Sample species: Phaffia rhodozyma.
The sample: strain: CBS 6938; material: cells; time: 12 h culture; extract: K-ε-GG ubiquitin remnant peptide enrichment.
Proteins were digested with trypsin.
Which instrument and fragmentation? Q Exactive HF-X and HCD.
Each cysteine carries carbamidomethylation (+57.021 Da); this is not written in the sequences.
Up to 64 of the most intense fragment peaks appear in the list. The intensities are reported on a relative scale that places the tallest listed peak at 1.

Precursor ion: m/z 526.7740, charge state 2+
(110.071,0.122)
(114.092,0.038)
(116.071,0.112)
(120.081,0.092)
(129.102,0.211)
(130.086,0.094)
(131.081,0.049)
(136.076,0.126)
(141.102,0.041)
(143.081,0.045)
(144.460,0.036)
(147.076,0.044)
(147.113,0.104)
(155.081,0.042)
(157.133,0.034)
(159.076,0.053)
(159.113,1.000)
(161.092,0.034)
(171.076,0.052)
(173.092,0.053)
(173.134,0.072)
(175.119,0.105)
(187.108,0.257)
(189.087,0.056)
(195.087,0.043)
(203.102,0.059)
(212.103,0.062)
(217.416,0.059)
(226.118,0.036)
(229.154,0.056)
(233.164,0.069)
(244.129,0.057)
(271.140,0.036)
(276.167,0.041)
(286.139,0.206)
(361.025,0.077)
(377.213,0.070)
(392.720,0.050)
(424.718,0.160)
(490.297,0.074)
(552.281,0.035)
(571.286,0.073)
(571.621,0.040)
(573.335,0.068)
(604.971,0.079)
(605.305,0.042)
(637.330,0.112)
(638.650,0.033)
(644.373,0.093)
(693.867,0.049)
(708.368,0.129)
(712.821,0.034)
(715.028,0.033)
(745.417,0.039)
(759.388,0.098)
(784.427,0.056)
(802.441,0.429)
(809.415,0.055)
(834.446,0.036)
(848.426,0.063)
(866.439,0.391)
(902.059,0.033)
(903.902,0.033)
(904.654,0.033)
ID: SVGTAM[+15.9949]LTTR
Conf.: near certain
Molecular formula: C42H77N13O16S
Theoretical neutral mass: 1051.5332 Da
Precursor error: +0.2 ppm
Intensity explained: 56%
Bond coverage: 8 of 9
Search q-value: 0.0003
Protein: Pyridoxamine 5'-phosphate oxidase-like, FMN-binding domain (A0A0F7SP22)
Species: Phaffia rhodozyma
Precursor neutral mass: 1051.533 Da
Stretches of unproven order: S1-V2
Fragment annotation: internal GT-CO at 131.081; internal TA-H2O at 155.081; internal GT at 159.076; a2 at 159.113; internal TA at 173.092; y1 at 175.119; b2 at 187.108; internal TT at 203.102; b3-H2O at 226.118; b3 at 244.129; y2 at 276.167; y3 at 377.213; y8-H2O++ at 424.718; y4 at 490.297; y5-CH4SO at 573.335; y5 at 637.330; y6-CH4SO at 644.373; y6 at 708.368; y7-CH4SO at 745.417; y8-CH4SO at 802.441; y7 at 809.415; y8-H2O at 848.426; y8 at 866.439